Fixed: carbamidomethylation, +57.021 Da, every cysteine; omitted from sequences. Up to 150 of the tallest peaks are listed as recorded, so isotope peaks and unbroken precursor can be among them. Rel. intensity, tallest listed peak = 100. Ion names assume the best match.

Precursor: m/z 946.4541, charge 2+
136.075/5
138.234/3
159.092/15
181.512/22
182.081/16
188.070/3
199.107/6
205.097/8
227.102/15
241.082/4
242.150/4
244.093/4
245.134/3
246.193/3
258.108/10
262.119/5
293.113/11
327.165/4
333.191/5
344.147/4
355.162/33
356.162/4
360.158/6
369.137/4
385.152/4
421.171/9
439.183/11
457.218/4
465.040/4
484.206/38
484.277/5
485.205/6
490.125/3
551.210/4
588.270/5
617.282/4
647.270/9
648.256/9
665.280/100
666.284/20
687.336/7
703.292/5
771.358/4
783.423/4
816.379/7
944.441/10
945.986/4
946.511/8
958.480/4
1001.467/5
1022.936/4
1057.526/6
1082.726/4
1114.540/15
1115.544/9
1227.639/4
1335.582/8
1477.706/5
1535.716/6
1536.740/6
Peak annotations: 182.081 (y1), 439.183 (y3), 665.280 (y5), 245.134 (b2), 360.158 (b3), 588.270 (b5), 687.336 (b6), 816.379 (b7), 944.441 (b8), 1057.526 (b9), 1114.540 (b10), 1227.639 (b11), 293.113 (y2-H2O), 421.171 (y3-H2O), 647.270 (y5-H2O), 648.256 (y5-NH3), 199.107 (internal PE-CO), 227.102 (internal PE), 242.150 (internal QL), 258.108 (internal EQ), 344.147 (internal DLD), 355.162 (internal PEQ), 484.206 (internal PEQE), 136.075 (Y immonium), 356.162 (internal PEQ M+1), 485.205 (internal PEQE M+1), 666.284 (y5 M+1), 1115.544 (b10 M+1)
Interpretation: LMDLDVEQLGIPEQEY
ID confidence: almost certain, 99%
Mods: none
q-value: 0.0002
Taxon: Homo sapiens
Observed mass: 1890.894 Da
Specificity: one end was not made by the enzyme
Order not shown by the fragments: L1-M2, L4-D5, P12-E13, Q14-E15

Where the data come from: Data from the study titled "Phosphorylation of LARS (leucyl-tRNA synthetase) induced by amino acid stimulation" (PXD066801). The sample under study is from Homo sapiens. The sample: strain: HEK293T; material: cells; genotype: overexpression of FLAG-tagged LARS; extract: anti-FLAG affinity purification, in-gel digest of LARS band. Digestion enzyme: trypsin. The mass spectrometer was Orbitrap Eclipse.